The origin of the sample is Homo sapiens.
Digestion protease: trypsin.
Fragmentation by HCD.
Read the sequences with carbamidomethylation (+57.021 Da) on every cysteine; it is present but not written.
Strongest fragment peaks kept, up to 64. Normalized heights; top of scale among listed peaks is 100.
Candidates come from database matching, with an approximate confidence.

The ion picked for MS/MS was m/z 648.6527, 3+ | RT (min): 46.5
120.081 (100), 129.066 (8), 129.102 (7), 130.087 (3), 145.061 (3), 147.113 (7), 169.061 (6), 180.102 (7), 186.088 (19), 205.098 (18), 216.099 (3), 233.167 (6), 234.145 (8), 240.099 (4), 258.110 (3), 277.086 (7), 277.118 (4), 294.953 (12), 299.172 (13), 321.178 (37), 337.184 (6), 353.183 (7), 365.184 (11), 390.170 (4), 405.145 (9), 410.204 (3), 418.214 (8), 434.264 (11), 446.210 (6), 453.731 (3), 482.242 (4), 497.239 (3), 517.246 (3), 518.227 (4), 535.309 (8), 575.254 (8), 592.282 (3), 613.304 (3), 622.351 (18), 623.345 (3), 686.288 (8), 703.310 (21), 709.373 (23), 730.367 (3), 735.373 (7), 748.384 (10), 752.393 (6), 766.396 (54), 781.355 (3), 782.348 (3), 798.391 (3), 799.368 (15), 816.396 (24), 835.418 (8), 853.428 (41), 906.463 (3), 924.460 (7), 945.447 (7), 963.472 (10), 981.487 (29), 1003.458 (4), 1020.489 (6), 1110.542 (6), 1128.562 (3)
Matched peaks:
mz,ion
147.11,y1
234.15,y2
321.18,y3
434.26,y4
535.31,y5
622.35,y6
709.37,y7
766.40,y8
853.43,y9
924.46,y10
981.49,y11
1128.56,y12
186.09,b2
299.17,b3
446.21,b4
575.25,b5
703.31,b6
816.40,b7
963.47,b8
1020.49,b9
129.10,y1-H2O
130.09,y1-NH3
748.38,y8-H2O
835.42,y9-H2O
418.21,y9-H2O(2+)
906.46,y10-H2O
453.73,y10-H2O(2+)
482.24,y11-H2O(2+)
1110.54,y12-H2O
169.06,b2-NH3
686.29,b6-NH3
752.39,b7-CH4SO
798.39,b7-H2O
799.37,b7-NH3
945.45,b8-H2O
1003.46,b9-NH3
129.07,GA internal
145.06,SG internal
205.10,FG internal
216.10,GAS internal
240.10,EQ-H2O internal
258.11,EQ internal
277.09,M[+15.9949]E internal
390.17,LM[+15.9949]E internal
405.15,M[+15.9949]EQ internal
518.23,LM[+15.9949]EQ internal
120.08,imm. F
Candidate: ANLM[+15.9949]EQLFGASGSSTISSK
Confidence in the match: 0.99
Modified residues: oxidation on M4
Formula: C81H134N22O31S
Intensity explained: 88%
Cleavages seen: 17 of 18
Residues whose order the peaks leave open: A1-N2